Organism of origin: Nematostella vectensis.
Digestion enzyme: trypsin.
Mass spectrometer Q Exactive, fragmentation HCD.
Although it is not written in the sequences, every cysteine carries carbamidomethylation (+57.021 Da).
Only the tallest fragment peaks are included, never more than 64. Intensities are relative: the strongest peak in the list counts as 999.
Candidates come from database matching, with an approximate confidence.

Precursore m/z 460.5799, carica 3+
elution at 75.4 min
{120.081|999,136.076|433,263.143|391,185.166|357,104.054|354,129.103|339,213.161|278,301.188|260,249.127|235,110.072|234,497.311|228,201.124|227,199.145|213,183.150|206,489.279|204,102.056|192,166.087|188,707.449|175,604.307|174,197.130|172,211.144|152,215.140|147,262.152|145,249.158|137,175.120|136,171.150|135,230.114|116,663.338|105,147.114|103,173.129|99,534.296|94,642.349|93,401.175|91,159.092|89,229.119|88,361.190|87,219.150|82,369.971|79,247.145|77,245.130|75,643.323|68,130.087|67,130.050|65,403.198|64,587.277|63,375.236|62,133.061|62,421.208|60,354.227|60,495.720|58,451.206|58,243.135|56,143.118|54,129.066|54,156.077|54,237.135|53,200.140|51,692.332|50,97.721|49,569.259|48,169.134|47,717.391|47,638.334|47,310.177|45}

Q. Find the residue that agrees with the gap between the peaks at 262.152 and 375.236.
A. The separation is 113.084, consistent with leucine or isoleucine (L/I) at residue mass 113.084.

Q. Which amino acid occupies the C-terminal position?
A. Arginine (R).

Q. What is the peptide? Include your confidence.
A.
  KYEIELDNLSR (prob. 99%)

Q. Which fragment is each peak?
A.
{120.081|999 unassigned,136.076|433 Imm-Y,263.143|391 unassigned,185.166|357 unassigned,104.054|354 unassigned,129.103|339 unassigned,213.161|278 unassigned,301.188|260 unassigned,249.127|235 unassigned,110.072|234 unassigned,497.311|228 unassigned,201.124|227 unassigned,199.145|213 unassigned,183.150|206 unassigned,489.279|204 y4,102.056|192 Imm-E,166.087|188 unassigned,707.449|175 unassigned,604.307|174 y5,197.130|172 unassigned,211.144|152 unassigned,215.140|147 unassigned,262.152|145 y2,249.158|137 unassigned,175.120|136 y1,171.150|135 unassigned,230.114|116 unassigned,663.338|105 b5,147.114|103 unassigned,173.129|99 unassigned,534.296|94 b4,642.349|93 unassigned,401.175|91 unassigned,159.092|89 unassigned,229.119|88 unassigned,361.190|87 unassigned,219.150|82 unassigned,369.971|79 unassigned,247.145|77 unassigned,245.130|75 unassigned,643.323|68 unassigned,130.087|67 unassigned,130.050|65 unassigned,403.198|64 b3-H2O,587.277|63 y5-NH3,375.236|62 y3,133.061|62 unassigned,421.208|60 b3,354.227|60 unassigned,495.720|58 unassigned,451.206|58 unassigned,243.135|56 unassigned,143.118|54 unassigned,129.066|54 unassigned,156.077|54 unassigned,237.135|53 unassigned,200.140|51 unassigned,692.332|50 unassigned,97.721|49 unassigned,569.259|48 unassigned,169.134|47 unassigned,717.391|47 y6,638.334|47 unassigned,310.177|45 unassigned}

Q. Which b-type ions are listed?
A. b3, b4 and b5.

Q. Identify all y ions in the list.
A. y1, y2, y3, y4, y5 and y6.